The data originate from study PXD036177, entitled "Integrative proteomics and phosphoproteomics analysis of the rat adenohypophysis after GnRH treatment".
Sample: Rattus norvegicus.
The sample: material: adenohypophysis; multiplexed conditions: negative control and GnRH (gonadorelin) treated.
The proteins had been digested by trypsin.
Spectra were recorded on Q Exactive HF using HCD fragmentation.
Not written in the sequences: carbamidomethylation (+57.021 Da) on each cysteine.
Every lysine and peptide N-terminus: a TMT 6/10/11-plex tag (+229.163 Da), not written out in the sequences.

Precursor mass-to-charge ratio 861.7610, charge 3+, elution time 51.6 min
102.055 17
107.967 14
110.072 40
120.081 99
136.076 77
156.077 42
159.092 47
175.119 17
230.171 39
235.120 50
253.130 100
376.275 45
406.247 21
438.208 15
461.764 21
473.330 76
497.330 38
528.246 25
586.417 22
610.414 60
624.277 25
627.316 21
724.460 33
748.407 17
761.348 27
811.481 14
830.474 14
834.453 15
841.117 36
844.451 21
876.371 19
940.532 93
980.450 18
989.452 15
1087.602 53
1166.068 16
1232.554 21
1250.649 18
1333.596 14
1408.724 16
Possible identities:
- GPLINSEFYTGWLDHWGQPH	near certain
Calculated mass: 2582.2545 Da | Precursor mass error: +2.6 ppm | Explained intensity: 72% | Protein: Beta-galactosidase (Glb1, A6I3N5) | Location: 263-282 | Taxon: Rattus norvegicus | Observed mass: 2582.261 Da | Peptide ends: one end was not made by the enzyme
Fragment matches:
- 156.077: y1
- 253.130: y2
- 438.208: y4
- 624.277: y5
- 761.348: y6
- 876.371: y7
- 989.452: y8
- 1232.554: y10
- 1333.596: y11
- 497.330: b3
- 610.414: b4
- 724.460: b5
- 811.481: b6
- 940.532: b7
- 1087.602: b8
- 1250.649: b9
- 1408.724: b11
- 1166.068: b18^2
- 235.120: y2-H2O
- 102.055: Imm-E
- 110.072: Imm-H
- 120.081: Imm-F
- 136.076: Imm-Y
- 159.092: Imm-W
- 230.171: cleaved tag